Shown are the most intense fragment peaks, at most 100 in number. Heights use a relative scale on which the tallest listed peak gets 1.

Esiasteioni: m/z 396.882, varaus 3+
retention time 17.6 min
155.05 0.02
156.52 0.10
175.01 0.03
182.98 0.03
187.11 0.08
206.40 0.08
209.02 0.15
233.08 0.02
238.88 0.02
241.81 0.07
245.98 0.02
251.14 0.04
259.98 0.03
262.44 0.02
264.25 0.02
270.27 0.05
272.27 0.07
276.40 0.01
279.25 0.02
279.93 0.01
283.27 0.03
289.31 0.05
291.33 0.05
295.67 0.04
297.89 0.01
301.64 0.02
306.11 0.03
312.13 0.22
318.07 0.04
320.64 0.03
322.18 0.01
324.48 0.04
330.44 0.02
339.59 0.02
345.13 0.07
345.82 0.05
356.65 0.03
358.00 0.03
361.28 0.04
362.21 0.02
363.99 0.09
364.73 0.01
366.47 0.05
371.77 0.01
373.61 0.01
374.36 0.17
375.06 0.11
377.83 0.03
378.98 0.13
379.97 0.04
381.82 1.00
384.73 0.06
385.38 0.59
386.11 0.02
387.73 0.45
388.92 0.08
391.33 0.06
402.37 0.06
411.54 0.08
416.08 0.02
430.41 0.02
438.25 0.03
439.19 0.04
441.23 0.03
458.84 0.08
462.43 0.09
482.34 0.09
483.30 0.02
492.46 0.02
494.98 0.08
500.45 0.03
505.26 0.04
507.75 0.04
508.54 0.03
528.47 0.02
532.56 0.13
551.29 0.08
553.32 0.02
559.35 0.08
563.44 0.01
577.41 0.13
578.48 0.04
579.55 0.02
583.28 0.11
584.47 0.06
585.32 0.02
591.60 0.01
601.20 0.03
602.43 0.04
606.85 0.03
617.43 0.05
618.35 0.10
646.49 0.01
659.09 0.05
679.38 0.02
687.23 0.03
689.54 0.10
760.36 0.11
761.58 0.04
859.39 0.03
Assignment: EANAHLAAVHR
Confidence: 0.99
Alternatives: none
Molecular formula: C50H81N19O15; Monoisotopic mass: 1187.6160 Da; Residues the ladder does not order: E1-A2, N3-L6, A8-V9, H10-R11
Peaks accounted for:
* 312.13 = y2
* 482.34 = y4
* 483.30 = y4 isotope
* 494.98 = y9^2
* 553.32 = y5
* 618.35 = b6-H2O
* 760.36 = b8-H2O

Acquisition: Sample organism: Homo sapiens. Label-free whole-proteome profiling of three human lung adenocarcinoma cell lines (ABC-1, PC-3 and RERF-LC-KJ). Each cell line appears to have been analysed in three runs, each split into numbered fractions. The enzyme used for digestion was trypsin. Instrument: LTQ Orbitrap, CID. Fragments were measured at unit resolution, so match them within 0.5 m/z.